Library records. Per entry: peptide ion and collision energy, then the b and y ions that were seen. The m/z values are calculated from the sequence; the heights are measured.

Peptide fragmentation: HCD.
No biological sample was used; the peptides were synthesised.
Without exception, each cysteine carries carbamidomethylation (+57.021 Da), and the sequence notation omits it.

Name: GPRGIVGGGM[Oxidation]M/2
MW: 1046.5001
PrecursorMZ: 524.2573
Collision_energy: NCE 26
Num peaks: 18
150.058 37 y1
297.094 32 y2
311.183 5 b3
347.703 1 b8 2+
354.115 14 y3
368.204 3 b4
376.214 31 b9 2+
411.137 9 y4
449.732 81 b10 2+
468.158 45 y5
481.288 34 b5
567.227 24 y6
580.357 100 b6
637.378 27 b7
694.399 30 b8
737.332 3 y8
751.421 98 b9
898.456 46 b10

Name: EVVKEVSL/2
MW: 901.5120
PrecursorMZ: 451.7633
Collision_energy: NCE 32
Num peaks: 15
132.102 100 y1
219.134 89 y2
229.118 27 b2
318.202 2 y3
328.187 3 b3
337.708 1 y6 2+
386.216 3 b7 2+
447.245 3 y4
456.282 24 b4
575.340 40 y5
585.324 15 b5
674.408 43 y6
684.393 10 b6
771.425 5 b7
773.477 2 y7

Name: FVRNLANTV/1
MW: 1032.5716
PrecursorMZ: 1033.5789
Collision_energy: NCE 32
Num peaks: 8
247.144 31 b2
403.245 100 b3
517.298 45 y5
630.372 21 b5
701.409 19 b6
787.442 37 y7
815.452 36 b7
916.500 41 b8

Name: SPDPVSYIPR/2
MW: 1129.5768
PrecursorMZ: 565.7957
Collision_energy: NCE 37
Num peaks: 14
175.119 7 y1
185.092 29 b2
272.172 17 y2
300.119 27 b3
385.256 6 y3
397.172 3 b4
416.240 11 y7 2+
496.240 1 b5
548.319 12 y4
635.351 66 y5
734.420 23 y6
831.472 100 y7
946.499 16 y8
956.472 2 b9

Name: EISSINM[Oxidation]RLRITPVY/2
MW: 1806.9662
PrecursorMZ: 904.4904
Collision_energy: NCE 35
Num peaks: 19
182.081 23 y1
243.134 57 b2
281.150 26 y2
330.166 13 b3
378.202 100 y3
417.198 18 b4
479.250 34 y4
509.314 23 y8 2+
530.282 6 b5
608.827 23 b10 2+
639.853 7 y10 2+
665.369 9 b11 2+
715.893 13 b12 2+
748.435 21 y6
783.427 8 y13 2+
813.953 18 b14 2+
839.969 15 y14 2+
861.519 38 y7
1017.620 7 y8

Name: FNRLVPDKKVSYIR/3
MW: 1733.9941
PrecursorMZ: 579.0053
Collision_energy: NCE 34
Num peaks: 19
175.119 71 y1
266.156 12 b4 2+
288.203 7 y2
383.235 12 y6 2+
418.220 11 b3
447.282 26 y7 2+
451.266 9 y3
531.304 14 b4
538.298 61 y4
549.825 8 b9 2+
553.322 6 y9 2+
599.359 13 b10 2+
630.372 49 b5
637.367 100 y5
765.462 44 y6
842.452 67 b7
893.557 5 y7
970.547 23 b8
1105.636 5 y9

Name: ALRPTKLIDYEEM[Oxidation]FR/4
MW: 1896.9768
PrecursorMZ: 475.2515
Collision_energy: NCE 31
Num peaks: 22
175.119 68 y1
185.128 19 b2
235.115 9 y3 2+
322.187 81 y2
334.216 2 b6 2+
336.878 4 b9 3+
341.230 32 b3
390.758 26 b7 2+
447.300 24 b8 2+
469.223 56 y3
504.814 100 b9 2+
539.330 18 b5
571.959 8 y13 3+
586.345 39 b10 2+
598.265 62 y4
650.867 14 b11 2+
667.425 29 b6
715.388 7 b12 2+
727.308 9 y5
780.509 12 b7
893.593 7 b8
1008.620 3 b9

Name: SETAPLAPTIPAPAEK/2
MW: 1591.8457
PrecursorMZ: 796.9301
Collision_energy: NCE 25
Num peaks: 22
217.082 8 b2
318.130 13 b3
389.167 12 b4
444.245 10 y4
462.263 3 y9 2+
486.219 3 b5
497.782 3 y10 2+
599.304 7 b6
602.850 66 y12 2+
612.335 36 y6
638.369 10 y13 2+
670.341 23 b7
688.893 1 y14 2+
725.419 2 y7
826.467 2 y8
923.520 100 y9
981.525 5 b10
994.557 21 y10
1107.641 5 y11
1149.615 1 b12
1204.694 58 y12
1275.731 2 y13

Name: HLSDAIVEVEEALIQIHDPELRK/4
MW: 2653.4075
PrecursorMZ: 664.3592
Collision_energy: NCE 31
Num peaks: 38
147.113 2 y1
251.150 10 b2
303.214 2 y2
319.169 3 b6 2+
321.700 4 y5 2+
338.182 2 b3
368.703 18 b7 2+
416.298 10 y3
433.224 15 b8 2+
447.743 4 y7 2+
453.209 5 b4
482.759 9 b9 2+
504.285 4 y8 2+
524.246 43 b5
547.280 3 b10 2+
568.315 11 y9 2+
611.801 2 b11 2+
624.857 34 y10 2+
637.330 100 b6
642.393 57 y5
681.399 23 y11 2+
716.917 33 y12 2+
736.399 42 b7
757.420 13 y6
781.438 43 y13 2+
845.960 51 y14 2+
865.441 56 b8
894.479 23 y7
895.494 41 y15 2+
960.015 19 y16 2+
964.510 8 b9
1007.563 13 y8
1009.549 6 y17 2+
1093.552 3 b10
1135.622 13 y9
1222.595 1 b11
1248.706 5 y10
1361.790 2 y11